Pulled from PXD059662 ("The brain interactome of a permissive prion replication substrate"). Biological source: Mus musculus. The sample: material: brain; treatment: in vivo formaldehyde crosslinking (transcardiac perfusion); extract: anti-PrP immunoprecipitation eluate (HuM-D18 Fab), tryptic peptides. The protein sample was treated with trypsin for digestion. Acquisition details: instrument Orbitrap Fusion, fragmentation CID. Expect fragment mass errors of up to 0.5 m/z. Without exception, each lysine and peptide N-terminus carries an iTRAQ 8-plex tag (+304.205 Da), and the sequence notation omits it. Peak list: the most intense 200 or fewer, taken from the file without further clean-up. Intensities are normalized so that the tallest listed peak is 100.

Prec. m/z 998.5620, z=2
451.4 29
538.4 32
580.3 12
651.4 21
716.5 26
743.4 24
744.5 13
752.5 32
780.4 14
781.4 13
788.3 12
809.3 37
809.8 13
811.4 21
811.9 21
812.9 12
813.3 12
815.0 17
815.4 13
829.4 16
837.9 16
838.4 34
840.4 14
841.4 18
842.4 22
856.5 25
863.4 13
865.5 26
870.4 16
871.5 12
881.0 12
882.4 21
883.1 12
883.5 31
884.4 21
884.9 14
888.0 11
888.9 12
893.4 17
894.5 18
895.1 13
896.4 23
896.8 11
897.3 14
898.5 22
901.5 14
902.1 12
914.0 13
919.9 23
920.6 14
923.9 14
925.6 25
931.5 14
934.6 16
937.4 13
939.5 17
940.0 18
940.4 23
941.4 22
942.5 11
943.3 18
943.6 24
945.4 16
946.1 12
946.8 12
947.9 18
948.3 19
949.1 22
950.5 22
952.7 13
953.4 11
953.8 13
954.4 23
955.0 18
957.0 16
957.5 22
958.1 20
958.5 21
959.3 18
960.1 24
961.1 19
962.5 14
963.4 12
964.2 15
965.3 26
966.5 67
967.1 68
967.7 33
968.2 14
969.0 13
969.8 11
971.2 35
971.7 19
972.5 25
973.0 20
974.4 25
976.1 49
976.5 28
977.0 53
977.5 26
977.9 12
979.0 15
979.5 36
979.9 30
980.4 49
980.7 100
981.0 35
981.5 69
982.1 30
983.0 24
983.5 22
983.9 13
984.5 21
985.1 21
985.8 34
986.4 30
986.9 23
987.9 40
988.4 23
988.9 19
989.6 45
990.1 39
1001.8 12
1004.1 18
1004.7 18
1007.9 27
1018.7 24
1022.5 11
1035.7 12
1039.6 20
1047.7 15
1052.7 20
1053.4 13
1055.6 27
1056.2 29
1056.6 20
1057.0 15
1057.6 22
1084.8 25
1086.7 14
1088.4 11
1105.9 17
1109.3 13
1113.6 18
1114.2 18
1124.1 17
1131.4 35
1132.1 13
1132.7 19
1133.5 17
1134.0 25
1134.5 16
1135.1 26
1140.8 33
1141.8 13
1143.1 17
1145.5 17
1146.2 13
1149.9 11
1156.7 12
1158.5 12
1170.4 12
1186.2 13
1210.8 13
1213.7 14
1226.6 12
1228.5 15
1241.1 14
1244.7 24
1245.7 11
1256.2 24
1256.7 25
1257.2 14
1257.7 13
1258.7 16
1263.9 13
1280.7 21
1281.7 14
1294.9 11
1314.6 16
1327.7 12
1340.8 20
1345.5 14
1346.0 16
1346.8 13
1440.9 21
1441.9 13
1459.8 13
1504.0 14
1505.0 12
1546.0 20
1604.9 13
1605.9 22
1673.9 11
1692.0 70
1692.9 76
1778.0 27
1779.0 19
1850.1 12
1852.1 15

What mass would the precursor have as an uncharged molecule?
The value is 1995.109 Da, the product of (m/z − 1.00728) and 2.

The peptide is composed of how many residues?
The peptide has 13 residues.

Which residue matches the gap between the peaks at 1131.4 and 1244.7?
Gap: 113.3 | Match: leucine or isoleucine (L/I) | Residue mass: 113.1

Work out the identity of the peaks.
451.4 y1, 538.4 y2, 651.4 y3, 752.5 y4, 865.5 y5, 966.5 y6, 1140.8 y8, 1340.8 y10, 1504.0 y11, 1604.9 y12, 743.4 b4, 856.5 b5, 943.6 b6, 1131.4 b8, 1244.7 b9, 1546.0 b12, 838.4 b5-H2O, 1113.6 b8-H2O, 1327.7 b10-H2O, 1440.9 b11-H2O, 989.6 p-H2O^2, 744.5 b4 isotope, 1141.8 y8 isotope, 1245.7 b9 isotope, 1441.9 b11-H2O isotope, 1505.0 y11 isotope

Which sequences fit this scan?
STYSLSSTLTLSK 0.90